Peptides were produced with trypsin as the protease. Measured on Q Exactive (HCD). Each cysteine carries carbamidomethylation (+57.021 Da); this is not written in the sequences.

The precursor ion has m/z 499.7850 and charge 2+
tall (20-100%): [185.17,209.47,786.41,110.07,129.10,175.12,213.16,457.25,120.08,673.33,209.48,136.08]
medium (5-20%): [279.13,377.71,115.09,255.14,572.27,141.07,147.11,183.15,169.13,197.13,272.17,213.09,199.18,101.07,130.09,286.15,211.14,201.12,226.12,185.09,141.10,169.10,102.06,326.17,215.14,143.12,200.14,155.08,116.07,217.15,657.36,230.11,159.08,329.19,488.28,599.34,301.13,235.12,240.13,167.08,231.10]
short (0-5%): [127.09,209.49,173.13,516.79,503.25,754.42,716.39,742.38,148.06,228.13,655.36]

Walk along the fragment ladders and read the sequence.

The uncharged mass of the precursor at m/z 499.7850 (2+) is 997.555 Da.

y ions, from the C-terminus, starting at water plus a proton (19.018):
y1 175.12: +156.10 = R
y2 272.17: +97.05 = P
y3 329.19: +57.02 = G
y4 457.25: +128.06 = Q
y5 572.27: +115.02 = D
y6 673.33: +101.06 = T
y7 786.41: +113.08 = L/I
The whole peptide (MH+) lies 212.15 above the last y ion, matching possibly L/I + V (order not shown)

From these steps alone: <212.15>LTDQGPR. Mass does not tell L from I, so L stands for either.

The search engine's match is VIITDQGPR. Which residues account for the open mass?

The gap of 212.15 is VI, calculated 212.152.
Whole peptide: calculated 997.556 Da, measured 997.555.

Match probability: 0.99
Fragment annotation:
a(2): 185.17
y(7): 786.41
y(1): 175.12
b(2): 213.16
y(4): 457.25
y(6): 673.33
y(2)-NH3: 255.14
y(5): 572.27
y(2): 272.17
imm Q: 101.07
y(3): 329.19